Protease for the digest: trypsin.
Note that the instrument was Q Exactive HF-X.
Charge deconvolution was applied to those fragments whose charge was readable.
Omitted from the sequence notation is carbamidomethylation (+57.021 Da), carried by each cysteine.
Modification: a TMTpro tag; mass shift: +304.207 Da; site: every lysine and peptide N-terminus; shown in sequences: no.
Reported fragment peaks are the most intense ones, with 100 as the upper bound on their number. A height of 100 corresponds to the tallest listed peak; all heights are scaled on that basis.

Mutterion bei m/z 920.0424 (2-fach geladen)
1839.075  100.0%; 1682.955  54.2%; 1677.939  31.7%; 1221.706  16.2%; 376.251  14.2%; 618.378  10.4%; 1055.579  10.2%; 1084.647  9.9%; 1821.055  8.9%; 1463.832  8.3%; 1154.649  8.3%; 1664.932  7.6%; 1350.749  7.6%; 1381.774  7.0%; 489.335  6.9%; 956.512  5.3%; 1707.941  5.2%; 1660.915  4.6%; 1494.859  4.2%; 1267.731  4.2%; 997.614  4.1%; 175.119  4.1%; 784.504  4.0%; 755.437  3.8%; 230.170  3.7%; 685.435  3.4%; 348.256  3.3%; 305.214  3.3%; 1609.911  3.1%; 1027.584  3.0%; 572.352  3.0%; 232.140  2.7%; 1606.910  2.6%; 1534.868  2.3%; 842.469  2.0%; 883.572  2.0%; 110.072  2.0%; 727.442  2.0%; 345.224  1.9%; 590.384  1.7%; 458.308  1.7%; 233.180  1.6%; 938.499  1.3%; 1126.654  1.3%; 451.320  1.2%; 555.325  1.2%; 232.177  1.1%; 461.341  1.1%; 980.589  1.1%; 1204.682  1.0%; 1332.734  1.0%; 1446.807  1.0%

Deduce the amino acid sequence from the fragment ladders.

Precursor neutral mass is 1838.070 Da (m/z 920.0424, charge state 2+).

y ions, from the C-terminus, starting at water plus a proton (19.018):
y1 175.119: +156.101 = R
y2 232.140: +57.021 = G
y3 345.224: +113.084 = L/I
y4 458.308: +113.084 = L/I
y5 572.352: +114.044 = N
y6 685.435: +113.083 = L/I
y7 784.504: +99.069 = V
y8 883.572: +99.068 = V
y9 997.614: +114.042 = N
y10 1084.647: +87.033 = S
y11 1221.706: +137.059 = H
y12 1350.749: +129.043 = E
y13 1463.832: +113.083 = L/I
Last y ion to whole peptide (MH+): 375.25 = A with the terminal +304.21

b ladder, starting at 1.007 for a proton, read from the N-terminus:
b1 376.251: +375.244 = A with the terminal +304.21
b2 489.335: +113.084 = L/I
b3 618.378: +129.043 = E
b4 755.437: +137.059 = H
b5 842.469: +87.032 = S
b6 956.512: +114.043 = N
b7 1055.579: +99.067 = V
b8 1154.649: +99.070 = V
b9 1267.731: +113.082 = L/I
b10 1381.774: +114.043 = N
b11 1494.859: +113.085 = L/I
Delta mass, final b ion to full peptide (MH+ minus water): 326.21 = a gap (residues unknown)

Record: peptide ALEHSNVVINLIGR, matched; mass 1838.070 Da, calculated. The mass differences alone cannot distinguish L from I.

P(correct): 99%
Peak assignments:
- 110.072: Imm-H
- 175.119: y1
- 232.140: y2
- 305.214: cleaved tag
- 345.224: y3
- 348.256: a1
- 376.251: b1
- 458.308: y4
- 461.341: a2
- 489.335: b2
- 555.325: y5-NH3
- 572.352: y5
- 590.384: a3
- 618.378: b3
- 685.435: y6
- 727.442: a4
- 755.437: b4
- 784.504: y7
- 842.469: b5
- 883.572: y8
- 938.499: b6-H2O
- 956.512: b6
- 980.589: y9-NH3
- 997.614: y9
- 1027.584: a7
- 1055.579: b7
- 1084.647: y10
- 1126.654: a8
- 1154.649: b8
- 1204.682: y11-NH3
- 1221.706: y11
- 1267.731: b9
- 1332.734: y12-H2O
- 1350.749: y12
- 1381.774: b10
- 1446.807: y13-NH3
- 1463.832: y13
- 1494.859: b11
- 1839.075: parent